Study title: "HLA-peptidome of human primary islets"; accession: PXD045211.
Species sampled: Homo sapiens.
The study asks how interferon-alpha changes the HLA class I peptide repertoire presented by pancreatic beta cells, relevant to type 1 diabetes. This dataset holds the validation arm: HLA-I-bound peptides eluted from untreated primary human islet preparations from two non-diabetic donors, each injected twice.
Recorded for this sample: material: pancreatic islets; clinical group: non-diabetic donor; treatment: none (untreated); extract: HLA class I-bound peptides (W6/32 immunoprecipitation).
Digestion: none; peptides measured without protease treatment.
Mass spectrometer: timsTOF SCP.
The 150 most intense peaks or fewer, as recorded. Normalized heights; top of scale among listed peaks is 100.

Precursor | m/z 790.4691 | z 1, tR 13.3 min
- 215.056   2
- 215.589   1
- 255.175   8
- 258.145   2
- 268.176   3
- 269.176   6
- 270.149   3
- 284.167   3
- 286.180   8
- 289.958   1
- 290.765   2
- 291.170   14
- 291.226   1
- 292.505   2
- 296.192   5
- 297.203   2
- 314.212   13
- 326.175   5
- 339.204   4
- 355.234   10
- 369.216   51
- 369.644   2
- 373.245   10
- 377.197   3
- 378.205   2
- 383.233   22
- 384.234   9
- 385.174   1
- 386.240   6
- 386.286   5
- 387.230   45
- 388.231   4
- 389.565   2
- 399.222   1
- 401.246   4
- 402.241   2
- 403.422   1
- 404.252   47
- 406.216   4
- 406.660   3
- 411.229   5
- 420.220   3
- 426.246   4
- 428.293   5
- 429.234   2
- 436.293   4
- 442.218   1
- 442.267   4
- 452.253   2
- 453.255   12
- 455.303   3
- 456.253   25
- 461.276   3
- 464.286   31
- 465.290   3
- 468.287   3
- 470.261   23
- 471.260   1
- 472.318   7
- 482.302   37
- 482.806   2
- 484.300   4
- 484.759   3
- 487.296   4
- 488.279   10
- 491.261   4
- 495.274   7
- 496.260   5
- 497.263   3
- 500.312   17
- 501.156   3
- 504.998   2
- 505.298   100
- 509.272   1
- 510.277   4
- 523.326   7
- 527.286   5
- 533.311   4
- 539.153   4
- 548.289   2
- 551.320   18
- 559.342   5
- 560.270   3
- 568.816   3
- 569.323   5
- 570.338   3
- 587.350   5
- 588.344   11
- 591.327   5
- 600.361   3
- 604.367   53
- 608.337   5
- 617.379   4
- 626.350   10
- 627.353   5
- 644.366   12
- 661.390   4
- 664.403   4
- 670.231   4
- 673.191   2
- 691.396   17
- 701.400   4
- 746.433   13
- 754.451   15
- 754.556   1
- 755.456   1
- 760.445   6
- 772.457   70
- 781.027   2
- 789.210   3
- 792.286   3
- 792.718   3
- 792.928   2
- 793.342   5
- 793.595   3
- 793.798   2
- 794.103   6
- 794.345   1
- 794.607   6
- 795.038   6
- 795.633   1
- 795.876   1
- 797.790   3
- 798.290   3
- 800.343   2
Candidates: {"VSVTLSGK": "98%"}
Modified residues: none
Theoretical neutral mass: 789.4596 Da
Precursor mass error: +2.8 ppm
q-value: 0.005
Species: Homo sapiens
Ions assigned: internal LSG 258.15 | b3 286.18 | y3 291.17 | internal VTL 314.21 | b4-H2O 369.22 | y4-H2O 386.24 | b4 387.23 | b4 13C 388.23 | internal SVTL 401.25 | y4 404.25 | a5 472.32 | b5-H2O 482.30 | y5-H2O 487.30 | y5-NH3 488.28 | b5 500.31 | y5 505.30 | a6 559.34 | b6-H2O 569.32 | b6 587.35 | y6 604.37 | b7-H2O 626.35 | b7-H2O 13C 627.35 | b7 644.37 | y7 691.40 | precursor-H2O 772.46